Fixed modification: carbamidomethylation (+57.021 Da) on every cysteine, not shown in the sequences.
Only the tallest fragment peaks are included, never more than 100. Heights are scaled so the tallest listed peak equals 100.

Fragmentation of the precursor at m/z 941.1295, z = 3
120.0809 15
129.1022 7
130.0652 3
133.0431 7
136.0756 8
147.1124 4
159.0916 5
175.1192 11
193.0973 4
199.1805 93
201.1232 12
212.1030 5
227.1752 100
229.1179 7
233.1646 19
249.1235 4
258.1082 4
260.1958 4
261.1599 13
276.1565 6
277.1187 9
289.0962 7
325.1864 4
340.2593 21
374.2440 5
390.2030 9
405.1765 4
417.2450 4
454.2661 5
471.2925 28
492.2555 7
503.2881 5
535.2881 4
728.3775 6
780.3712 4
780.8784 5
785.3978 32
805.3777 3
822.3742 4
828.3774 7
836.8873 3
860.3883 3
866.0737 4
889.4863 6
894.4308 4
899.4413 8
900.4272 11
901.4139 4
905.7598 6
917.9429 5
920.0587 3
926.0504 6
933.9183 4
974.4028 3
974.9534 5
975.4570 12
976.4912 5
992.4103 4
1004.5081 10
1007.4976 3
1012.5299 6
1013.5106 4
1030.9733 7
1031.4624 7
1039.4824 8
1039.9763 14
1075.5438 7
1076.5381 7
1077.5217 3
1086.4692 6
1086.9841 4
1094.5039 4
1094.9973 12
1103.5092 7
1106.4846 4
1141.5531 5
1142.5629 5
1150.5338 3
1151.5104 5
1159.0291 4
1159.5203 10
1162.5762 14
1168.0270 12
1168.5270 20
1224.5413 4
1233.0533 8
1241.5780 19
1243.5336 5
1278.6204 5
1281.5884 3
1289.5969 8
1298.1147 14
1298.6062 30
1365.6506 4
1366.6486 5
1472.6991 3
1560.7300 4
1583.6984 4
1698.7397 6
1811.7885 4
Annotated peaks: {"227.1752": "b2+", "199.1805": "a2+", "785.3978": "y7+", "1298.6062": "y22++ M+1", "471.2925": "y4+", "340.2593": "b3+", "1168.5270": "y20++ M+1", "1241.5780": "y21++", "233.1646": "int. IF-CO", "120.0809": "imm(F)", "1298.1147": "y22++", "1039.9763": "y18++ M+1", "261.1599": "int. IF", "1094.9973": "y19-NH3++", "1168.0270": "y20++", "1159.5203": "y20-NH3++", "277.1187": "int. FE", "390.2030": "int. IFE", "1289.5969": "y22-NH3++", "1039.4824": "y18++", "1233.0533": "y21-NH3++", "899.4413": "y8+", "1103.5092": "y19++", "133.0431": "imm(C(cam))", "1030.9733": "y18-NH3++", "129.1022": "y1-H2O+", "728.3775": "y6+", "1012.5299": "y9+", "503.2881": "int. IIFE", "212.1030": "int. PN", "374.2440": "y3+", "974.9534": "y17++", "917.9429": "y16++", "1142.5629": "y10+ M+1", "780.8784": "y14++ M+1", "1278.6204": "y11+", "1141.5531": "y10+", "454.2661": "y4-NH3+", "1366.6486": "y12+ M+1", "1365.6506": "y12+", "147.1124": "y1+", "249.1235": "int. FE-CO", "1159.0291": "y20-H2O++", "260.1958": "y2+", "325.1864": "int. PNL", "780.3712": "y14++", "405.1765": "int. FEQ", "1094.5039": "y19-H2O++", "258.1082": "int. EQ", "1281.5884": "b22++"}
Possible identities:
- IIIFEQENFQGHSHELNGPCPNLK (confidence 0.99)
Modifications: only the fixed ones | Molecular formula: C125H189N35O38S | Calculated monoisotopic mass: 2820.3653 Da | Mass error: +0.5 ppm | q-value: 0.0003 | Species: Bos taurus | Order taken from the database: F9-Q10, G11-H12, P19-C20

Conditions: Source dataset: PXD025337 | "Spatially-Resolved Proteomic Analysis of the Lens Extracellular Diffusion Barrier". Biological source: Bos taurus. Sample conditions: material: lens cortex (laser capture microdissected). Enzymatic digestion was performed using trypsin. Peptides were fragmented with HCD and the spectra were recorded on Q Exactive Plus.